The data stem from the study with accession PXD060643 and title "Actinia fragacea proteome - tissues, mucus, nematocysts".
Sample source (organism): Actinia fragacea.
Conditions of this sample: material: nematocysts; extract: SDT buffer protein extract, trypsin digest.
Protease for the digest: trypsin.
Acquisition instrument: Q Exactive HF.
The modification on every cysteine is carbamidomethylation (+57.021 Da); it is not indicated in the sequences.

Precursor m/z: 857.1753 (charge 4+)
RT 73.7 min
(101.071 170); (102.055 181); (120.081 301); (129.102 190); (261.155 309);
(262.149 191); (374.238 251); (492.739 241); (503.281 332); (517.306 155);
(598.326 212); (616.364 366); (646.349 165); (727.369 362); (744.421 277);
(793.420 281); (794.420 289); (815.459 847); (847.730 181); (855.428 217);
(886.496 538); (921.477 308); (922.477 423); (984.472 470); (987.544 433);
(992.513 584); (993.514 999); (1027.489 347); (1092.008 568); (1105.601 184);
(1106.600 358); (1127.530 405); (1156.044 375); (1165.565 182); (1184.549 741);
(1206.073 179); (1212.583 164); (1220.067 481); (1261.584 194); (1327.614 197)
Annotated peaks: {"261.16": "y2 +NK", "374.24": "y3 +L", "503.28": "y4 +E", "616.36": "y5 +L", "744.42": "y6 +Q", "815.46": "y7 +A", "886.50": "y8 +A", "987.54": "y9 +T", "598.33": "b5", "727.37": "b6 +E", "855.43": "b7 +Q", "984.47": "b8 +E", "492.74": "b8++", "1212.58": "b10 +LD", "1327.61": "b11 +D", "1027.49": "b17++", "1092.01": "b18++ +E", "1127.53": "b19++ +A", "1156.04": "b20++ +G", "1184.55": "b21++ +G", "1220.07": "b22++ +A", "129.10": "y1-H2O", "1261.58": "b23-H2O++", "101.07": "imm. Q", "102.06": "imm. E"}
Putative peptide: ARQELEQELDDLNDRLDEAGGATAAQLELNK (0.99)
Monoisotopic mass: 3424.6706 Da
Precursor mass error: +0.4 ppm
Intensity explained: 65%
Bonds covered: 19 of 30
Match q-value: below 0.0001
From protein: Myosin heavy chain, striated muscle-like isoform X1 (LOC116299520, A0A6P8IE54)
Position in protein: 1125-1155
Measured neutral mass: 3424.672 Da
Likely co-fragmented peptide: FSEDQLAQFEAAISR (2+), giving y2 262.15, y5 517.31, y6 646.35, y7 793.42, y8 921.48, y9 992.51, y10 1105.60